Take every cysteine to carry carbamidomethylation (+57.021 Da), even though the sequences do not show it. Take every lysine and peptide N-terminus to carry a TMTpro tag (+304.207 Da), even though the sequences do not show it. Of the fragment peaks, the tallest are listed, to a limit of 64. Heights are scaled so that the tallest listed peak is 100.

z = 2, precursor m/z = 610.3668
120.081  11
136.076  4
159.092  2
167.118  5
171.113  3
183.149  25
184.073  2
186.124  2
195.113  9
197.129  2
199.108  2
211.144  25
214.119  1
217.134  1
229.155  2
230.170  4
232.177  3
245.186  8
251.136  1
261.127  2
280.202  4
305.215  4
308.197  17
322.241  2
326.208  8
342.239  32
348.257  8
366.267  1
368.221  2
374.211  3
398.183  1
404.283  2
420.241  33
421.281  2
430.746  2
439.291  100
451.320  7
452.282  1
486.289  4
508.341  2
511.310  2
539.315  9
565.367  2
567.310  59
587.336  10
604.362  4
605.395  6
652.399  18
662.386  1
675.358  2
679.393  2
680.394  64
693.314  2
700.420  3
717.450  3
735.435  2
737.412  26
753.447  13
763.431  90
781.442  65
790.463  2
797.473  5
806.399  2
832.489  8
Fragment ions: 245.186: y2 +LL, 342.239: y3 +P, 439.291: y4 +P, 420.241: b1 +D, 567.310: b2 +F, 680.394: b3 +L, 781.442: b4 +T, 421.281: y4-H2O, 662.386: b3-H2O, 763.431: b4-H2O, 539.315: a2, 652.399: a3, 753.447: a4, 167.118: internal PP-CO, 171.113: internal TP-CO, 183.149: internal PL-CO, 195.113: internal PP, 199.108: internal TP, 211.144: internal PL, 308.197: internal PPL, 120.081: immonium F, 305.215: cleaved tag
Possible peptides:
#1 DFLTPPLL (0.99)
Modified residues: only the fixed ones | Monoisotopic mass: 1218.7185 Da | Mass error: +0.5 ppm | Bond coverage: 6 of 7 | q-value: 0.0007 | Cleavage: one end was not made by the enzyme | Order not shown by the fragments: none

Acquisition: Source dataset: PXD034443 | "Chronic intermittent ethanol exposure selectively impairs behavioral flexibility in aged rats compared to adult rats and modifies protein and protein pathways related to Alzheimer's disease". Sample origin: Rattus norvegicus. Sample conditions: material: hippocampus; time: aged (70 weeks old at start); tmt mix: ethanol gavage and water gavage rats; fraction: 8. The proteins were cleaved with trypsin. Measured on Q Exactive HF.